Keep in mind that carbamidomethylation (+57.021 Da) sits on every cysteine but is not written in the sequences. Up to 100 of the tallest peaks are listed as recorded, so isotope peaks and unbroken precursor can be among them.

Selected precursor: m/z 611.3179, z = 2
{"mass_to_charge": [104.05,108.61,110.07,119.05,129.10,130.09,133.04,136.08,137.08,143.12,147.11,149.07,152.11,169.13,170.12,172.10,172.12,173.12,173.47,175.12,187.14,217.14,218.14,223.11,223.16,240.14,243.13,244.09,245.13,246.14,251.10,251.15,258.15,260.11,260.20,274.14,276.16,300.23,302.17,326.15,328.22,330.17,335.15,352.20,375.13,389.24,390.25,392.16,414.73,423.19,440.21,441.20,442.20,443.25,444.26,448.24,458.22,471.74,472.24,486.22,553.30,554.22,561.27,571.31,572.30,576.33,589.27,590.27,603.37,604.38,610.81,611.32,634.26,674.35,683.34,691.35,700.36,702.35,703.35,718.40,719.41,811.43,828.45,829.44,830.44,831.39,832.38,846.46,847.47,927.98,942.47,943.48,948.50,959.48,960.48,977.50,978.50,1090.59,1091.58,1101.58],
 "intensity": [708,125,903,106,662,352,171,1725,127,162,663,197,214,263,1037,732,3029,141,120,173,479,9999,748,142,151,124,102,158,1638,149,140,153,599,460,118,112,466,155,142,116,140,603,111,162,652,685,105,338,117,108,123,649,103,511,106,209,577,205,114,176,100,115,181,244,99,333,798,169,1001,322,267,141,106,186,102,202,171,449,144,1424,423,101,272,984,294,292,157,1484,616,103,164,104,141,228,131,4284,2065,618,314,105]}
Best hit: MIMQDK[hydroxyisobutyryl]LEK
Est. probability: 0.90
Modifications: hydroxyisobutyrylation on K6 | Calculated mass: 1220.6145 Da | Mass error: +5.5 ppm | Backbone bonds with an ion: 8 of 8 | Neutral mass: 1220.621 Da | Order taken from the database: none
Identified fragments:
* 217.14 = a2
* 977.50 = y7
* 978.50 = y7 isotope
* 245.13 = b2
* 846.46 = y6
* 718.40 = y5
* 603.37 = y4
* 829.44 = y6-NH3
* 589.27 = internal-MQDK[hydroxyisobutyryl]
* 218.14 = a2 isotope
* 104.05 = Imm-M
* 389.24 = y3
* 147.11 = y1
* 129.10 = y1-H2O
* 375.13 = internal-MQD
* 1090.59 = y8
* 847.47 = y6 isotope
* 330.17 = internal-DK[hydroxyisobutyryl]
* 258.15 = y2-H2O
* 458.22 = internal-QDK[hydroxyisobutyryl]
* 443.25 = internal-DK[hydroxyisobutyryl]L
* 276.16 = y2
* 260.11 = internal-MQ
* 719.41 = y5 isotope
* 130.09 = y1-NH3
* 604.38 = y4 isotope
* 1091.58 = y8 isotope
* 830.44 = y6-NH3 isotope
* 828.45 = y6-H2O
* 571.31 = internal-QDK[hydroxyisobutyryl]L
* 959.48 = y7-H2O
* 486.22 = b4-H2O
* 590.27 = internal-MQDK[hydroxyisobutyryl] isotope
* 244.09 = internal-QD
* 300.23 = internal-K[hydroxyisobutyryl]L-CO
* 246.14 = b2 isotope
* 302.17 = internal-DK[hydroxyisobutyryl]-CO
* 611.32 = prec²⁺
* 328.22 = internal-K[hydroxyisobutyryl]L
* 414.73 = y6-H2O²⁺
* 444.26 = internal-DK[hydroxyisobutyryl]L isotope
* 390.25 = y3 isotope
* 243.13 = internal-LE
* 572.30 = internal-DK[hydroxyisobutyryl]LE

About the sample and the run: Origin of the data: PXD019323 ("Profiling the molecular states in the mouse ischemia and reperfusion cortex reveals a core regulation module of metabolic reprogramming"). In terms of species, the sample is from Mus musculus. The digesting enzyme was trypsin. Recorded with HCD fragmentation (instrument: Q Exactive Plus).